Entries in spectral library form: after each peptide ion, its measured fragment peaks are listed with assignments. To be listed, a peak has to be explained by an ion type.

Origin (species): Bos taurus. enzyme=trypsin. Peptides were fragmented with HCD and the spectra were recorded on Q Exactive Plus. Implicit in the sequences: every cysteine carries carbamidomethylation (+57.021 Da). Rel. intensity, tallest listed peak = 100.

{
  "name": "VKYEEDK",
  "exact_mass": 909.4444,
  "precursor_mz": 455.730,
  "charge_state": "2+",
  "peaks": [[129.102, 100, "y1-H2O+"], [130.086, 7, "y1-NH3+"], [136.076, 4, "immonium Y"], [147.113, 7, "y1+"], [228.170, 5, "b2+"], [244.128, 3, "y2-H2O+"], [262.139, 16, "y2+"], [373.171, 9, "y3-H2O+"], [391.186, 6, "y3+"], [397.680, 6, "y6-NH3++"], [406.195, 15, "y6++"], [422.156, 2, "internal YEE"], [502.212, 2, "y4-H2O+"], [520.224, 8, "y4+"], [537.186, 2, "internal YEED"], [665.278, 2, "y5-H2O+"], [683.288, 45, "y5+"], [811.383, 8, "y6+"]]
}
Conf.: firm, 99%

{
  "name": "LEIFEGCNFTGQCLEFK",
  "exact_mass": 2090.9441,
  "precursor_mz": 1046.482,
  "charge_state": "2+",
  "peaks": [[120.081, 23, "immonium F"], [129.102, 10, "y1-H2O+"], [130.087, 6, "y1-NH3+"], [147.113, 10, "y1+"], [215.139, 24, "a2+"], [233.165, 14, "internal IF-CO"], [243.134, 100, "b2+"], [249.124, 7, "internal FT"], [261.160, 14, "internal IF"], [277.119, 19, "internal FE"], [294.181, 26, "y2+"], [334.139, 6, "internal FEG"], [356.218, 33, "b3+"], [390.203, 16, "internal EIF"], [405.212, 12, "y3-H2O+"], [423.224, 12, "y3+"], [519.245, 9, "internal EIFE"], [536.308, 9, "y4+"], [696.339, 17, "y5+"], [881.418, 28, "y7+"], [982.467, 31, "y8+"], [1129.536, 16, "y9+"], [1243.582, 16, "y10+"], [1403.610, 10, "y11+"], [1460.631, 37, "y12+"], [1572.660, 5, "y13-NH3+"], [1589.670, 18, "y13+"], [1736.747, 12, "y14+"]]
}
Conf.: firm, 99%

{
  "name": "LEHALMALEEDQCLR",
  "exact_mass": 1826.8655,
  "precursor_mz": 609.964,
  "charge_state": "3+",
  "peaks": [[157.133, 12, "internal AL-CO"], [175.119, 57, "y1+"], [185.128, 7, "internal AL"], [209.103, 8, "internal HA"], [215.139, 13, "a2+"], [243.133, 14, "b2+"], [244.092, 11, "internal DQ"], [288.202, 23, "y2+"], [322.187, 7, "internal HAL"], [380.192, 13, "b3+"], [448.234, 47, "y3+"], [451.231, 33, "b4+"], [559.266, 24, "y4-NH3+"], [564.316, 34, "b5+"], [576.292, 67, "y4+"], [691.319, 77, "y5+"], [695.354, 36, "b6+"], [738.393, 14, "a7+"], [766.392, 100, "b7+"], [802.352, 15, "y6-H2O+"], [820.362, 93, "y6+"], [879.477, 24, "b8+"], [931.389, 24, "y7-H2O+"], [949.403, 59, "y7+"], [1008.520, 8, "b9+"], [1062.488, 9, "y8+"]]
}
Conf.: firm, 99%

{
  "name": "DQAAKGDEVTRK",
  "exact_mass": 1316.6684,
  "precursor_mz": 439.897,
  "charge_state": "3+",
  "peaks": [[129.102, 100, "y1-H2O+"], [200.139, 18, "internal AK"], [226.083, 7, "b2-H2O+"], [227.068, 14, "b2-NH3+"], [244.092, 41, "b2+"], [307.684, 17, "y5-H2O++"], [315.130, 6, "b3+"], [402.713, 35, "y7++"], [404.261, 48, "y3+"], [458.245, 6, "y8-NH3++"], [466.760, 41, "y8++"], [502.281, 26, "y9++"], [503.331, 18, "y4+"], [528.793, 6, "y10-H2O++"], [537.798, 83, "y10++"], [593.315, 34, "y11-NH3++"], [614.358, 6, "y5-H2O+"], [632.377, 20, "y5+"], [747.399, 6, "y6+"], [804.418, 48, "y7+"]]
}
Conf.: firm, 99%